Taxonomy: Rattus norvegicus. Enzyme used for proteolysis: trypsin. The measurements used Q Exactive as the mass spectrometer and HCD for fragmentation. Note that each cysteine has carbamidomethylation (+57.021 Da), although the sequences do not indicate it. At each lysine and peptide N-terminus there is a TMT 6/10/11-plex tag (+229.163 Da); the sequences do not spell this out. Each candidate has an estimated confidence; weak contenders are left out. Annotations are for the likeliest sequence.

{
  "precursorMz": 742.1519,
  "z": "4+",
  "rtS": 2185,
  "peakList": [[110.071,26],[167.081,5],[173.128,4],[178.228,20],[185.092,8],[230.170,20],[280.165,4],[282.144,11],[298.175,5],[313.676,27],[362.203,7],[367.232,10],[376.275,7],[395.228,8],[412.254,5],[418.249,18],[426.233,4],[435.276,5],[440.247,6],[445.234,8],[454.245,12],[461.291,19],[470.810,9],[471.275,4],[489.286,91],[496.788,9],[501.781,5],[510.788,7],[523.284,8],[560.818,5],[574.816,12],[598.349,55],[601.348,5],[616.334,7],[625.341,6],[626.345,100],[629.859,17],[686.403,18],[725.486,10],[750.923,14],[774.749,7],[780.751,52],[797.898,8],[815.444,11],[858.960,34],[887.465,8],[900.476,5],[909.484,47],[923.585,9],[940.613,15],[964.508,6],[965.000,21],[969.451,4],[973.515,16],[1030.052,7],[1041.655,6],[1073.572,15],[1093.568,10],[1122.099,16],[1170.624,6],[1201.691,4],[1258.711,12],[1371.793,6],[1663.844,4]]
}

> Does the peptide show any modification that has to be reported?
Negative.

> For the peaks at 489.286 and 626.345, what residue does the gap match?
A difference of 137.059 is observed; it matches histidine (H), residue mass 137.059.

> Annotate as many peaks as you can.
y1 +K (376.275) | y6 (940.613) | y6++ (470.810) | y7 +T (1041.655) | y8 +C (1201.691) | y8++ (601.348) | y9 +G (1258.711) | y9++ (629.859) | y10 +L (1371.793) | y10++ (686.403) | y11++ +E (750.923) | y12++ +E (815.444) | y13++ +S (858.960) | y14++ +T (909.484) | y15++ +Q (973.515) | y16++ +L (1030.052) | y17++ +S (1073.572) | y18++ +P (1122.099) | y19++ +P (1170.624) | y19+++ (780.751) | b2 +ST (418.249) | b3 +A (489.286) | b4 +H (626.345) | b4++ (313.676) | b5++ +P (362.203) | b7++ +PS (454.245) | b8++ +L (510.788) | b9++ +Q (574.816) | b10++ +T (625.341) | b13++ +SEE (797.898) | y4-NH3 (725.486) | y6-NH3 (923.585) | y14-H2O++ (900.476) | y15-H2O++ (964.508) | y15-NH3++ (965.000) | b3-H2O (471.275) | b8-H2O++ (501.781) | b10-H2O++ (616.334) | a3 (461.291) | a4 (598.349) | internal PS-H2O (167.081) | internal PS (185.092) | internal PSL-H2O (280.165) | internal PPS (282.144) | internal PSL (298.175) | internal PPSL (395.228) | internal PSLQ (426.233) | internal PPSLQ (523.284) | imm H (110.071) | intact tag (230.170)

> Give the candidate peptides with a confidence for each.
  STAHPPSLQTSEELGCTPTPLRK 99%

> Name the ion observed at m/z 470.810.
The peak at m/z 470.810 is y6++: the last 6 residues (PTPLRK), charge 2+.

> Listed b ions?
b2, b3, b4, b5, b7, b8, b9, b10 and b13.